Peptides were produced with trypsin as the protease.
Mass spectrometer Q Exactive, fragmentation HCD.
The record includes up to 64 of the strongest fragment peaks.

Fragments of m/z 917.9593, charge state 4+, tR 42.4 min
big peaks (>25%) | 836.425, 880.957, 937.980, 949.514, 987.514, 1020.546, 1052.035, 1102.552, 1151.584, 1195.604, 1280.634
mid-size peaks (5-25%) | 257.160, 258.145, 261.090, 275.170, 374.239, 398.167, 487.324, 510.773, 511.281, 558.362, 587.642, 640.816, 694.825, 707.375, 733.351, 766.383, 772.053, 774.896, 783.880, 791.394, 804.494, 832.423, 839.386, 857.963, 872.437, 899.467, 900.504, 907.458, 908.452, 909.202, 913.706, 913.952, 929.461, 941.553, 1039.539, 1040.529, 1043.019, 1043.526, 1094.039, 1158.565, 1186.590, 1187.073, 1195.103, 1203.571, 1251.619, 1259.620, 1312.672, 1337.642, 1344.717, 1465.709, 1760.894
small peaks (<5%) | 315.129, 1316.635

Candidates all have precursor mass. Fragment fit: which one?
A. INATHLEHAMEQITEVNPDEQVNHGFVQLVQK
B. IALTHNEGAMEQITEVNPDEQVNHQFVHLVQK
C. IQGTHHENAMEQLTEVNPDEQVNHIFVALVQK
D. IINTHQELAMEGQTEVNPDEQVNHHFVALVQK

IINTHQELAMEGQTEVNPDEQVNHHFVALVQK, option D. Matched b and y ions stand at 5 for A, 6 for B, 5 for C and 28 for D.

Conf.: almost certain
Matched peaks: [(275.17, "y2"), (374.24, "y3"), (487.32, "y4"), (558.36, "y5"), (804.49, "y7"), (941.55, "y8"), (832.42, "y14++"), (1760.89, "y15"), (880.96, "y15++"), (587.64, "y15+++"), (937.98, "y16++"), (987.51, "y17++"), (1052.04, "y18++"), (1102.55, "y19++"), (1195.10, "y21++"), (1259.62, "y22++"), (707.38, "b6"), (836.43, "b7"), (949.51, "b8"), (1020.55, "b9"), (510.77, "b9++"), (1151.58, "b10"), (1280.63, "b11"), (640.82, "b11++"), (1337.64, "b12"), (1465.71, "b13"), (733.35, "b13++"), (783.88, "b14++"), (257.16, "y2-H2O"), (258.15, "y2-NH3"), (872.44, "y15-NH3++"), (929.46, "y16-NH3++"), (1043.02, "y18-H2O++"), (1043.53, "y18-NH3++"), (1094.04, "y19-NH3++"), (1186.59, "y21-NH3++"), (1316.64, "y23-NH3++"), (839.39, "b15-H2O++"), (913.71, "prec-NH3++++"), (261.09, "internal ME"), (315.13, "internal EGQ"), (913.95, "prec-NH3++++ M+1"), (1195.60, "y21++ M+1")]